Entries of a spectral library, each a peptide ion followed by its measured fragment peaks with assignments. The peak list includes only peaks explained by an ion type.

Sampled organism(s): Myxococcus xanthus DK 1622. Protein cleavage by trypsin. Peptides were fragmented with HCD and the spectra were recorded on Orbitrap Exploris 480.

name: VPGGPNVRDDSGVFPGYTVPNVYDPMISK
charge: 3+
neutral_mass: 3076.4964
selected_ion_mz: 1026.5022
peak_list:
  302.149: 113  # int FPG
  311.172: 540  # b4
  318.145: 768  # int PGY
  342.183: 147  # int PMI
  347.228: 271  # y3
  419.193: 590  # int PGYT
  429.214: 132  # int PMIS
  474.236: 265  # int PNVY
  518.261: 836  # int PGYTV
  573.781: 168  # y10-NH3^2+
  575.322: 3755  # y5
  582.292: 2177  # y10^2+
  589.261: 901  # int PNVYD
  625.809: 1278  # b13^2+
  631.827: 263  # y11^2+
  690.347: 676  # y6
  699.343: 1913  # b14^2+
  747.873: 302  # b15^2+
  776.381: 776  # b16^2+
  832.407: 142  # y15-NH3^2+
  840.918: 1669  # y15^2+
  853.413: 968  # y7
  857.913: 983  # b17^2+
  892.462: 162  # b9
  899.432: 2554  # b18-H2O^2+
  908.437: 1589  # b18^2+
  914.455: 696  # y16^2+
  948.964: 1160  # b19-H2O^2+
  952.478: 365  # y8
  957.972: 899  # b19^2+
  1007.491: 314  # b10
  1066.525: 393  # y9
  1145.562: 184  # y10-H2O
  1146.553: 190  # y10-NH3
  1151.541: 559  # b12
  1163.576: 10000  # y10
  1250.612: 1965  # b13
  1262.646: 959  # y11
  1363.689: 1088  # y12
  1369.688: 573  # a14
  1379.675: 163  # b14-H2O
  1397.682: 5186  # b14
  1441.193: 154  # y27^2+
  1551.766: 182  # b16
  1583.777: 389  # y14
  1680.840: 1298  # y15
  1714.824: 250  # b17
  1815.856: 307  # b18
  1886.947: 220  # a19
  1914.936: 1014  # b19
How sure: 99%

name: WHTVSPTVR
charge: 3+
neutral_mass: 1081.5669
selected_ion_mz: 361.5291
peak_list:
  257.161: 1829  # y2-NH3
  271.158: 601  # y5-H2O^2+
  274.187: 3569  # y2
  280.165: 713  # y5^2+
  296.152: 283  # a2
  306.152: 533  # b5^2+
  324.146: 5474  # b2
  338.181: 306  # int HTV
  357.227: 556  # y3-H2O
  375.235: 7725  # y3
  407.180: 1694  # b3-H2O
  425.194: 2778  # b3
  439.746: 476  # y8-H2O^2+
  440.249: 489  # y8-H2O^2+ 13C
  454.277: 4053  # y4-H2O
  472.288: 10000  # y4
  506.252: 1721  # b4-H2O
  524.265: 1329  # b4
  541.311: 1168  # y5-H2O
  559.321: 974  # y5
  593.278: 1138  # b5-H2O
  611.291: 938  # b5
How sure: 99%